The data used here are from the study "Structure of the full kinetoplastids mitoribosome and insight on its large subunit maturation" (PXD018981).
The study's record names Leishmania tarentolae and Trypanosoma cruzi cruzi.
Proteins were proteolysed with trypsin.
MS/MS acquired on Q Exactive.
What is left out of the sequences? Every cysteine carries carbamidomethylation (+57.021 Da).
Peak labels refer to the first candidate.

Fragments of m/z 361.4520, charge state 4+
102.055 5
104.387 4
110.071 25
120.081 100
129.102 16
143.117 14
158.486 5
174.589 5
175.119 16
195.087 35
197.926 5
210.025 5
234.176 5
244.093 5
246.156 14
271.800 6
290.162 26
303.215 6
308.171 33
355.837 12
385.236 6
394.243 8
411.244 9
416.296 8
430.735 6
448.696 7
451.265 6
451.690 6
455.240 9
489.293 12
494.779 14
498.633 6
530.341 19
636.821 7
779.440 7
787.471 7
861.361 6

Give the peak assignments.
ion	m/z
Imm-E	102.055
Imm-H	110.071
Imm-F	120.081
y1-H2O	129.102
b2	195.087
int(NE)	244.093
b3-H2O	290.162
y2	303.215
b3	308.171
y6-H2O(2+)	385.236
y6(2+)	394.243
y3	416.296
y7(2+)	451.265
b4	455.240
y8(2+)	494.779
y4	530.341
y6	787.471

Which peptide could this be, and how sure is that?
1. HGIFSNEKNIRK, 99%

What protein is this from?
Uncharacterized protein (ECC02_003325, A0A7J6YAK2, Trypanosoma cruzi), residues 112 to 123 (not unique: other genes encoding it, 1).

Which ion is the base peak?
Assignment for m/z 120.081: Imm-F, i.e. the immonium ion of phenylalanine.

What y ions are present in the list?
y2, y3, y4, y6, y7 and y8.